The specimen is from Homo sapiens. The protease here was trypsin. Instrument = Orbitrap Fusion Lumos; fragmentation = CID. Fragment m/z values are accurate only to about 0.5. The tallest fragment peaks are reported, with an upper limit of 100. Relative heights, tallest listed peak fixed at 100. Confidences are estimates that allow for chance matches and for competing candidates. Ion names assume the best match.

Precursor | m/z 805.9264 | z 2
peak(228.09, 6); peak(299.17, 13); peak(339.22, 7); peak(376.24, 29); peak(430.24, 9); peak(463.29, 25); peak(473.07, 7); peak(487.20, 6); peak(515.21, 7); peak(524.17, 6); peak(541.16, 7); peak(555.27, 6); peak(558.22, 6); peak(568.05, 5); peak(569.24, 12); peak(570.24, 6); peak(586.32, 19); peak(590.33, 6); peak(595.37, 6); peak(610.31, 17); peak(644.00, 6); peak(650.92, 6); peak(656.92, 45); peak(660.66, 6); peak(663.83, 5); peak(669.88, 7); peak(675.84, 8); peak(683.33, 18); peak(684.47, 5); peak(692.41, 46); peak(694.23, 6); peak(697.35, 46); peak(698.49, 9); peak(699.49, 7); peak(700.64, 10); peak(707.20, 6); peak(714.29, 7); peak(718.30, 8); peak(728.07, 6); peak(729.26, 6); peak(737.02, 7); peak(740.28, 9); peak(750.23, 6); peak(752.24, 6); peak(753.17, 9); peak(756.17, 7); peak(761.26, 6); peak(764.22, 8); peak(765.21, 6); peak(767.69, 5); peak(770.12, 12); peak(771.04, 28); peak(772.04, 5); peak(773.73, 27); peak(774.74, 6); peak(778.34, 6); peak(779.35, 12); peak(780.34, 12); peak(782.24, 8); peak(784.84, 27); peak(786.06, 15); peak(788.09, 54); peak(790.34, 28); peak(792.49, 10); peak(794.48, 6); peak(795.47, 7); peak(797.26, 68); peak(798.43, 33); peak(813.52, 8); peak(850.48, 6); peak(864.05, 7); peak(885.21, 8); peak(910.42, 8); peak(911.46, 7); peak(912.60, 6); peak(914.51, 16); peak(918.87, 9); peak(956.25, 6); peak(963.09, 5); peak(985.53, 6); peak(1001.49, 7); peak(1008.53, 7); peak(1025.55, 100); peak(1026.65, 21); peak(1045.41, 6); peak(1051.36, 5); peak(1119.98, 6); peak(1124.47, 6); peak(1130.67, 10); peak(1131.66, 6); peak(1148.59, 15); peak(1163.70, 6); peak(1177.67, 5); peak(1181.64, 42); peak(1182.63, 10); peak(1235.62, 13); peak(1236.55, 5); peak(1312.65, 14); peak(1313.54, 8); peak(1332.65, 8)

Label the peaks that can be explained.
y1	376.24
y2	463.29
y3	610.31
y4	697.35
y5	798.43
y7	1025.55
y9	1181.64
y10	1312.65
y10²⁺	656.92
y11²⁺	692.41
b2	228.09
b3	299.17
b4	430.24
b5	487.20
b6	586.32
b8	813.52
b9	914.51
b10	1001.49
b11	1148.59
b12	1235.62
y5-H2O	780.34
y7-NH3	1008.53
y9-H2O	1163.70
b6-NH3	569.24
b7-NH3	683.33
b8-H2O	795.47
parent-H2O²⁺	797.26
b7-NH3 13C	684.47
y4 13C	698.49
y7 13C	1026.65
y9 13C	1182.63
b12 13C	1236.55
y10 13C	1313.54

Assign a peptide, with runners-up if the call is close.
  NLAMGVNLTSM[Oxidation]SK[TMT6plex], probability 0.99